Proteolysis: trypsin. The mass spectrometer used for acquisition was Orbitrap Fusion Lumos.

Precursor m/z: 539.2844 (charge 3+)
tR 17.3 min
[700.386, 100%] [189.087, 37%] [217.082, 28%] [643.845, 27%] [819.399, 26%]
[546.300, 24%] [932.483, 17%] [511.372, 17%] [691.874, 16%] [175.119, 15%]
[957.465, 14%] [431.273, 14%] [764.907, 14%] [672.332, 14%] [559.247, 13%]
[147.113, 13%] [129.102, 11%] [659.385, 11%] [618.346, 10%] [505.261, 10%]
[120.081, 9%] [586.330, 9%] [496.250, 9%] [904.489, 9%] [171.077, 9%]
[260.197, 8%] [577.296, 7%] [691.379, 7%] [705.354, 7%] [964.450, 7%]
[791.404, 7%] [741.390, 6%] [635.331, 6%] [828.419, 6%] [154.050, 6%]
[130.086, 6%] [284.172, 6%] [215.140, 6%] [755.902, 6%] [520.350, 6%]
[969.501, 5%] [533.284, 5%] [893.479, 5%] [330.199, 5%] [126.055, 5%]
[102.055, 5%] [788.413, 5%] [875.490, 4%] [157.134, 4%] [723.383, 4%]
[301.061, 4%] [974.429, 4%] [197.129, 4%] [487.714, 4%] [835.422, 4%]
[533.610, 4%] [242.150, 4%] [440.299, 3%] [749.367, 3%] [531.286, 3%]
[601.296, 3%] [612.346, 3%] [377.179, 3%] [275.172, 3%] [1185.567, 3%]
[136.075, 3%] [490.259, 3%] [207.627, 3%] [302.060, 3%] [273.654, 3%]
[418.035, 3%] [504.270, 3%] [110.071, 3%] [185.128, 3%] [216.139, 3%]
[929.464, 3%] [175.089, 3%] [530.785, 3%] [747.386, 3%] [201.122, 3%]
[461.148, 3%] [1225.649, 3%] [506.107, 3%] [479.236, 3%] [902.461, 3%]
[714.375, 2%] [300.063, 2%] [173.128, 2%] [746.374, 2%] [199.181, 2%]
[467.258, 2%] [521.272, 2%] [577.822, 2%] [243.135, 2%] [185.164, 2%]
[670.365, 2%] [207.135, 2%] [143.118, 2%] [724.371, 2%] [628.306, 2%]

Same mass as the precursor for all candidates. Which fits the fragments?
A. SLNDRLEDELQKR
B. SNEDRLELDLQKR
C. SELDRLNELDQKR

Result: C, SELDRLNELDQKR.

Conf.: very strong, 99%
Peak labels: 700.386 [y11^2] | 189.087 [a2] | 217.082 [b2] | 643.845 [y10^2] | 546.300 [y4] | 691.874 [y11-17^2] | 175.119 [y1] | 957.465 [b8] | 431.273 [y3] | 764.907 [y12^2] | 659.385 [y5] | 586.330 [y9^2] | 691.379 [y11-18^2] | 635.331 [y10-17^2] | 828.419 [b7] | 215.140 [internal-EL-28] | 755.902 [y12-18^2] | 533.284 [precursor-18^3] | 330.199 [y5^2] | 102.055 [immonium E] | 533.610 [precursor-17^3] | 601.296 [b5] | 1185.567 [b10] | 207.627 [y3-17^2] | 273.654 [y4^2] | 216.139 [y3^2] | 929.464 [a8] | 479.236 [b8^2] | 902.461 [y7] | 714.375 [b6] | 467.258 [y11^3] | 577.822 [y9-17^2] | 243.135 [internal-EL]
Likely interfering peptide: IAGINIPDHK (2+, m/z 539.31): 147.113 [y1] | 185.128 [b2] | 242.150 [b3] | 284.172 [y2] | 496.250 [y4] | 723.383 [y6] | 893.479 [y8]